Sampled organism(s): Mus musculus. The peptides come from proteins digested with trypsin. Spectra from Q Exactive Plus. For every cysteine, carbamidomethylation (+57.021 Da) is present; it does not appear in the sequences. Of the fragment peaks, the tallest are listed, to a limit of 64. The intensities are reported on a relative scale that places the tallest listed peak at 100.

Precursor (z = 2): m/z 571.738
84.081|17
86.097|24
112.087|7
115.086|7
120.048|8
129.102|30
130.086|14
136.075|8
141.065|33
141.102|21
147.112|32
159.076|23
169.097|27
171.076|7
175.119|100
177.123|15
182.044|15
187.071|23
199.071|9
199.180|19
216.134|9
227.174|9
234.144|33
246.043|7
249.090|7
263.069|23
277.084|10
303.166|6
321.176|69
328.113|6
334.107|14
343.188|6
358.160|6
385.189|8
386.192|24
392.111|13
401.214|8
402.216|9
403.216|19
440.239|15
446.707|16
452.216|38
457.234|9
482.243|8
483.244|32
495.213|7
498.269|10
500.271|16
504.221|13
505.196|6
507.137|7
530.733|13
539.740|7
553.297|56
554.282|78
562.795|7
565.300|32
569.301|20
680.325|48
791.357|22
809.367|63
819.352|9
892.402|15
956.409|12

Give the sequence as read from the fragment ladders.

With a charge of 2+, the precursor at m/z 571.738 amounts to 1141.461 Da as a neutral molecule.

y ladder as read from the C-terminus, with water plus a proton (19.018) as the base:
y1 147.112: +128.094 = K
y2 234.144: +87.032 = S
y3 321.176: +87.032 = S
y4 452.216: +131.040 = M
y5 565.300: +113.084 = L/I
y6 680.325: +115.025 = D
y7 809.367: +129.042 = E
y8 956.409: +147.042 = M(+15.99)
Delta (MH+ - last y): 186.06 = possibly W, or A + D, or E + G (order not shown)

b ladder from the N-terminus, baseline proton = 1.007:
b 187.071: +186.064 = possibly W, or A + D, or E + G (order not shown)
b 334.107: +147.036 = M(+15.99)

Result: (186.064 Da)M[+15.9949]EDLMSSK, incomplete where a mass is shown. L = Leu or Ile.

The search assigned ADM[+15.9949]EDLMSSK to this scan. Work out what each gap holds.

The gap of 186.064 is AD, calculated 186.064.
Its calculated mass is 1141.463 Da, and the precursor gives 1141.461.

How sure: near certain
Interpreted peaks: 84.08 -> imm K-NH3, 86.10 -> imm L/I, 129.10 -> y1-H2O, 130.09 -> y1-NH3, 147.11 -> y1, 159.08 -> a2, 187.07 -> b2, 216.13 -> y2-H2O, 234.14 -> y2, 303.17 -> y3-H2O, 321.18 -> y3, 334.11 -> b3, 358.16 -> int. EDL, 392.11 -> int. DM[+15.9949]E, 452.22 -> y4, 505.20 -> int. M[+15.9949]EDL, 507.14 -> int. DM[+15.9949]ED, 539.74 -> prec-CH4SO²⁺, 565.30 -> y5, 680.33 -> y6, 791.36 -> y7-H2O, 809.37 -> y7, 892.40 -> y8-CH4SO, 956.41 -> y8